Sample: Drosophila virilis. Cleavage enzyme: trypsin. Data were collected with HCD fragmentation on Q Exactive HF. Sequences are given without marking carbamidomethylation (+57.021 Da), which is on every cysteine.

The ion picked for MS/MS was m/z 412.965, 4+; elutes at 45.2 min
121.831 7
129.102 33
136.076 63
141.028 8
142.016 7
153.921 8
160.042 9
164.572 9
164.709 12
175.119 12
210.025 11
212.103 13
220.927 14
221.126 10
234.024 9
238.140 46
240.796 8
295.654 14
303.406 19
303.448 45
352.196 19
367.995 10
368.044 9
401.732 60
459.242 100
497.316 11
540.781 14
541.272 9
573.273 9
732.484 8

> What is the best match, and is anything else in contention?
KTPNQYDVIDSGRR
Chance of being right: 99%

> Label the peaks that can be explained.
m/z 175.119: y1 +R
m/z 238.140: y4²⁺ +SGR
m/z 295.654: y5²⁺ +D
m/z 352.196: y6²⁺ +I
m/z 401.732: y7²⁺ +V
m/z 459.242: y8²⁺ +D
m/z 540.781: y9²⁺ +Y
m/z 221.126: b4²⁺
m/z 573.273: y5-NH3
m/z 212.103: internal PN
m/z 136.076: Y immonium

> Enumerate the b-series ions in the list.
b4.

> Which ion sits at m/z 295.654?
Assignment for m/z 295.654: y5²⁺, i.e. the last 5 residues (DSGRR), charge 2+.

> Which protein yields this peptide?
SANT domain-containing protein (Dvir\GJ16605, A0A0Q9W733), residues 2727 to 2740.

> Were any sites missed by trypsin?
2, located after K1 and R13.